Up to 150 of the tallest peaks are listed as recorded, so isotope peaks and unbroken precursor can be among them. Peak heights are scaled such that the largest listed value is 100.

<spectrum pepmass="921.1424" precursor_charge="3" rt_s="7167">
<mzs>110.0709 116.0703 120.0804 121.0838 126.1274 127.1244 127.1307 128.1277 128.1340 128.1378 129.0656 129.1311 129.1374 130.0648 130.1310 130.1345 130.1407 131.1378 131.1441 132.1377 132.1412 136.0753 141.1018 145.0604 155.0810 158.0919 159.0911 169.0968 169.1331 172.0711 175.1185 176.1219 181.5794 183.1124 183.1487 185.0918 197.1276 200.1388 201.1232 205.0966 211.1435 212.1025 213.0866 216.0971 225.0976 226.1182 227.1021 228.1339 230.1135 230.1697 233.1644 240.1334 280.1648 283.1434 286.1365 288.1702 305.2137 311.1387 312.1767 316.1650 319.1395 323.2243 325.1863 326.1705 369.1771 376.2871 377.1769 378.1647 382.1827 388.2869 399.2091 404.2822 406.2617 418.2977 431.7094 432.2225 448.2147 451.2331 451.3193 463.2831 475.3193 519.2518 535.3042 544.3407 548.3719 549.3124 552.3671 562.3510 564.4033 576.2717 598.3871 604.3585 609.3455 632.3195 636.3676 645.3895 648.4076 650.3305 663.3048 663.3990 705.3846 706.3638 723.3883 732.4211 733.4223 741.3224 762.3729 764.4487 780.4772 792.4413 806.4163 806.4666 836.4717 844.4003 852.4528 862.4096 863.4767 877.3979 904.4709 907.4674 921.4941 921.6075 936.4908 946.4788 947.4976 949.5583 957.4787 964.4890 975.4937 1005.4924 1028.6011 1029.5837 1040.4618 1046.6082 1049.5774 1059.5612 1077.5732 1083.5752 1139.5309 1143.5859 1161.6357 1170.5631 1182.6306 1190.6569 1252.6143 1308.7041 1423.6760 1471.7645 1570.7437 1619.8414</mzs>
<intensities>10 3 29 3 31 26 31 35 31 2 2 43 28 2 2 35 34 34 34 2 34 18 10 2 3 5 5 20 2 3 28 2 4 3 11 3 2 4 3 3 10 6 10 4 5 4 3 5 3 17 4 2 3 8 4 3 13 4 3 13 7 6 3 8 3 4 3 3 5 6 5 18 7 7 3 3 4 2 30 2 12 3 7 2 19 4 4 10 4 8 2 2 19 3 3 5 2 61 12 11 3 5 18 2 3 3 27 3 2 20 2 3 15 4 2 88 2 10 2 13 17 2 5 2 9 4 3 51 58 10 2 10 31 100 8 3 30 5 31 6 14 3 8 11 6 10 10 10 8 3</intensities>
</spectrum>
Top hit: [TMTpro]-TEDPDLPAFYFDPLINPISHR [firm, 99%]
Chemical formula: C122[13C]7H190N28[15N]2O37
Mass error: -1.1 ppm
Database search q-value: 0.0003
Protein's organism: Mus musculus
Measured neutral mass: 2760.405 Da
Order not shown by the fragments: P4-D5, P7-A8, P17-I18
Peaks accounted for: 175.12 (y1+), 312.18 (y2+), 399.21 (y3+), 609.35 (y5+), 723.39 (y6+), 836.47 (y7+), 949.56 (y8+), 1046.61 (y9+), 1161.64 (y10+), 1308.70 (y11+), 1471.76 (y12+), 406.26 (b1+), 535.30 (b2+), 650.33 (b3+), 862.41 (b5+), 975.49 (b6+), 1143.59 (b8+), 158.09 (y1-NH3+), 382.18 (y3-NH3+), 705.38 (y6-H2O+), 706.36 (y6-NH3+), 1028.60 (y9-H2O+), 1029.58 (y9-NH3+), 632.32 (b3-H2O+), 844.40 (b5-H2O+), 957.48 (b6-H2O+), 947.50 (a6+), 141.10 (internal-PA-CO), 169.10 (internal-PA), 183.11 (internal-IS-H2O), 183.15 (internal-LP-CO), 185.09 (internal-DP-CO), 200.14 (internal-IN-CO), 201.12 (internal-IS), 211.14 (internal-LP), 212.10 (internal-NP), 213.09 (internal-DP), 225.10 (internal-SH), 228.13 (internal-IN), 283.14 (internal-FY-CO), 311.14 (internal-FY), 316.17 (internal-PAF), 325.19 (internal-INP), 326.17 (internal-PDL), 648.41 (internal-PLINPI), 741.32 (internal-PAFYFD), 110.07 (H immonium), 120.08 (F immonium), 136.08 (Y immonium), 305.21 (whole tag), 126.13 (reporter ion), 127.12 (reporter ion), 127.13 (reporter ion), 128.13 (reporter ion), 128.13 (reporter ion), 128.14 (reporter ion), 129.13 (reporter ion), 129.14 (reporter ion), 130.13 (reporter ion), 130.13 (reporter ion), 130.14 (reporter ion), 131.14 (reporter ion), 131.14 (reporter ion), 132.14 (reporter ion), 132.14 (reporter ion), 121.08 (F immonium iso1), 176.12 (y1+ iso1)

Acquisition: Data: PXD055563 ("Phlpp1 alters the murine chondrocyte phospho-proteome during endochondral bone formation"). Origin (species): Mus musculus. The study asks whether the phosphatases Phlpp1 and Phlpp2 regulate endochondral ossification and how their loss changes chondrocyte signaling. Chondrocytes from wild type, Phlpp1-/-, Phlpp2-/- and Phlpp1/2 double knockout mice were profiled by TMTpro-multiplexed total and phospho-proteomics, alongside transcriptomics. Conditions of this sample: material: chondrocytes; extract: total protein (unenriched); fraction: 02. enzyme=trypsin. The instrument was Orbitrap Fusion Lumos.